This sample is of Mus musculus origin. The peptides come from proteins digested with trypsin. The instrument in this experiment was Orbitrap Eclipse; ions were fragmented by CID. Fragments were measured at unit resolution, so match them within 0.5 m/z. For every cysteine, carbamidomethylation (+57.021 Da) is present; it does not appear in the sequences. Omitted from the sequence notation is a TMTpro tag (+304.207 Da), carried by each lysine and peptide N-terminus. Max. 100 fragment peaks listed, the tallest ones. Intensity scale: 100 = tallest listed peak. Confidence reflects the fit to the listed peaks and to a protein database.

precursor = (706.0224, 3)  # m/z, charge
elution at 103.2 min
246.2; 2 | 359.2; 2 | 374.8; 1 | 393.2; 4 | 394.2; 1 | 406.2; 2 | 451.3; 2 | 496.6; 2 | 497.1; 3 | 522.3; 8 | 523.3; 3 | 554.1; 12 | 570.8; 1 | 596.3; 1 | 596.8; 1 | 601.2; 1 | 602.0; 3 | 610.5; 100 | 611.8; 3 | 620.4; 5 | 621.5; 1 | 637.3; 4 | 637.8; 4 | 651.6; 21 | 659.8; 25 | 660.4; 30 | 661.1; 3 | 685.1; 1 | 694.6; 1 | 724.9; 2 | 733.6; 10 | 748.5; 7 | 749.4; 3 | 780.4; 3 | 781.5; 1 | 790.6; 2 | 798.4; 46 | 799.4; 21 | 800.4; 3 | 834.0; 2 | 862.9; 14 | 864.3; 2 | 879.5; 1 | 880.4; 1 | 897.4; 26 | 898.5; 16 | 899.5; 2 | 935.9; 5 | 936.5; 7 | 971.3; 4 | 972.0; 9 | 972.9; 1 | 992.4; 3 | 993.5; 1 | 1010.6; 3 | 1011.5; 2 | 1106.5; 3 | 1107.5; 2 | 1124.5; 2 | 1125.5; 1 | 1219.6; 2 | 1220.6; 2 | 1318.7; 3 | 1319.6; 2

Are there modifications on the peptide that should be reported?
Negative.

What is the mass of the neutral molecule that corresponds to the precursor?
Take the m/z, subtract 1.00728, multiply what remains by 3, and you get 2115.045 Da.

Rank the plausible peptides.
ESVQDENLVFEEFAR (secure)

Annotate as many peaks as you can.
610.5 -> b8^2 | 798.4 -> y6 | 897.4 -> y7 | 659.8 -> b9^2 | 799.4 -> y6 M+1 | 898.5 -> y7 M+1 | 862.9 -> b12^2 | 554.1 -> b7^2 or y9-H2O^2 | 733.6 -> b10^2 | 972.0 -> b14^2 | 522.3 -> y4 | 748.5 -> b4 | 936.5 -> b13^2 | 620.4 -> b3 | 393.2 -> y3 | 992.4 -> b6 | 1318.7 -> b9 | 749.4 -> b4 M+1 | 780.4 -> y6-H2O | 523.3 -> y4 M+1 | 1106.5 -> b7 | 1010.6 -> y8 | 1107.5 -> b7 M+1 | 246.2 -> y2 | 406.2 -> a1 | 1319.6 -> b9 M+1 | 1219.6 -> b8 | 621.5 -> b3 M+1 | 993.5 -> b6 M+1 | 394.2 -> y3 M+1 | 781.5 -> y6-H2O M+1

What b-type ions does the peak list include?
b3, b4, b6, b7, b8, b9, b10, b12, b13 and b14.

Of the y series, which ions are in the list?
y2, y3, y4, y6, y7 and y8.

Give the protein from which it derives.
S-arrestin (Sag, P20443), residues 367 to 381.